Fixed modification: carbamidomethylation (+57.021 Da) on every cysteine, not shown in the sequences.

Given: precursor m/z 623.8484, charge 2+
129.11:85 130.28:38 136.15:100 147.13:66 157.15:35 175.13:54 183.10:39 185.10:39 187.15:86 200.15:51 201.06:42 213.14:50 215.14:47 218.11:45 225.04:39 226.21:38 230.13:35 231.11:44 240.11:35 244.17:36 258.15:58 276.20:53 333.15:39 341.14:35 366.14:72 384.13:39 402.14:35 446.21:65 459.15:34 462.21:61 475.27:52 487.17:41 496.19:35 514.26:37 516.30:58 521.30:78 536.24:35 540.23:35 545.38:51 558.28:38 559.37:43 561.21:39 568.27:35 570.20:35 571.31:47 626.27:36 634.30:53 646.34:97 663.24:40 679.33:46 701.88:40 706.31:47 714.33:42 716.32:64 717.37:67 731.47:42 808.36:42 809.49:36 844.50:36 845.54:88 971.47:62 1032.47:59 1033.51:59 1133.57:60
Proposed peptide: ITSDLASLEVAK (prob. 99%)
Modifications: none
Share of listed intensity explained: 24%
Cleavages seen: 8 of 11
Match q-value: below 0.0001
Observed mass: 1245.682 Da
Annotated peaks:
* 129.11 = y1-H2O
* 147.13 = y1
* 187.15 = a2
* 200.15 = y2-H2O
* 215.14 = b2
* 218.11 = y2
* 446.21 = y4
* 559.37 = y5
* 646.34 = y6
* 717.37 = y7
* 1032.47 = y10
* 1133.57 = y11

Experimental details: The specimen is from Trichodesmium erythraeum IMS101. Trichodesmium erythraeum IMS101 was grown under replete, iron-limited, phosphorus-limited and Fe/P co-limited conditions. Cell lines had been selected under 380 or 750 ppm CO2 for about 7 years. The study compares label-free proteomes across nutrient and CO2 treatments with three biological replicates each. Experimental condition: strain: IMS101. The digesting enzyme was trypsin. Instrument = Orbitrap Fusion. MS2 resolution: low (0.5 m/z tolerance).